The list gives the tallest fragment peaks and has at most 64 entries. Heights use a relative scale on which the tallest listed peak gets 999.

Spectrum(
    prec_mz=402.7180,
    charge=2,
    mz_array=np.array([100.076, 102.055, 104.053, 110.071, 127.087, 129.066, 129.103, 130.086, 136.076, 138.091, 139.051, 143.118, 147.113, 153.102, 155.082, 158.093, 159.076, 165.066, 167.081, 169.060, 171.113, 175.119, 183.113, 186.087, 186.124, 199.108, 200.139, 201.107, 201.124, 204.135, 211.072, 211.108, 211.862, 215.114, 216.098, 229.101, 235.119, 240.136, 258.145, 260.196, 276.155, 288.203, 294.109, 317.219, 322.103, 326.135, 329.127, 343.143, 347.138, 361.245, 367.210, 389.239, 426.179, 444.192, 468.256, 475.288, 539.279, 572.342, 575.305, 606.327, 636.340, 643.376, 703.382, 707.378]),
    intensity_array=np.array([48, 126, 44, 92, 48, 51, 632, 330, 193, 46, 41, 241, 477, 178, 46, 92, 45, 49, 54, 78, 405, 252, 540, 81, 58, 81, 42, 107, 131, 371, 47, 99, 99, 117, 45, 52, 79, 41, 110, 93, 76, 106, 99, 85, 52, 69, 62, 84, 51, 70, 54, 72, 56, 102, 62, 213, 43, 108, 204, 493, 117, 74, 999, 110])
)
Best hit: TPMNTLK (prob. 99%)
PTMs: none
Chemical formula: C34H61N9O11S
Calculated monoisotopic mass: 803.4211 Da
Mass error: +0.4 ppm
Matched intensity: 45%
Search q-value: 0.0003
Observed mass: 803.421 Da
Residues the ladder does not order: none
Ion assignments: 147.11 = y1; 260.20 = y2; 361.25 = y3; 475.29 = y4; 606.33 = y5; 703.38 = y6; 199.11 = b2; 444.19 = b4; 129.10 = y1-H2O; 130.09 = y1-NH3; 426.18 = b4-H2O; 171.11 = a2; 329.13 = int(MNT-H2O); 343.14 = int(PMN); 347.14 = int(MNT); 104.05 = Imm-M

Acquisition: The material is from Bacillus subtilis subsp. subtilis str. 168. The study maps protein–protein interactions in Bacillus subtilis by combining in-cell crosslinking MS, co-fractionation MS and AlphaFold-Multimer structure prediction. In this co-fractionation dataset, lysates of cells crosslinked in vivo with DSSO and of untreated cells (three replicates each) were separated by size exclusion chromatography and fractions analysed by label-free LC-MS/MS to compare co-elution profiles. The sample: strain: 168. Proteolysis was carried out with trypsin. The spectra were recorded on Q Exactive.